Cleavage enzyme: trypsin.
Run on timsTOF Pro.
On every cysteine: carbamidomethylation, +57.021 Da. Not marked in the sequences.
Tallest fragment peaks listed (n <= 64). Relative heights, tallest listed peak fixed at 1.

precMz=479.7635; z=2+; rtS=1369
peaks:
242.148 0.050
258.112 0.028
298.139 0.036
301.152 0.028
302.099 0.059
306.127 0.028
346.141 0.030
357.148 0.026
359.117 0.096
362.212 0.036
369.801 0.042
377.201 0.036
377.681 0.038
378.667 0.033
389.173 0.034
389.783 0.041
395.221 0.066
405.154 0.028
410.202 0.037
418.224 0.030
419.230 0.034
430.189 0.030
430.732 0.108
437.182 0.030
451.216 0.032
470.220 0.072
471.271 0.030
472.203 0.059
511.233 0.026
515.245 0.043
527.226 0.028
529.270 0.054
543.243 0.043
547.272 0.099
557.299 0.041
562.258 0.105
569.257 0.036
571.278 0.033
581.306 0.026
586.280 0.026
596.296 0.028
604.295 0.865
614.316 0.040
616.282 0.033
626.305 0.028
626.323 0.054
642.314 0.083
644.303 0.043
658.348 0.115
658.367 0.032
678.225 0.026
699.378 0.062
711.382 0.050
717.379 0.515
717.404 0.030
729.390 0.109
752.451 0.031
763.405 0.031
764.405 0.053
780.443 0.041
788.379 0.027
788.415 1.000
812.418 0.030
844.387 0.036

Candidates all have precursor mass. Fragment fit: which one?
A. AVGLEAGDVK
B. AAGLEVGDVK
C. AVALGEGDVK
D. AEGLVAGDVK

Chosen: C (AVALGEGDVK).

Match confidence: 0.99
Identified fragments:
  242.15 b(3)+
  302.10 EGD internal
  359.12 GEGD internal
  418.22 y(4)+
  547.27 y(5)+
  586.28 y(6)-H2O+
  604.30 y(6)+
  717.38 y(7)+
  788.42 y(8)+
  812.42 b(9)+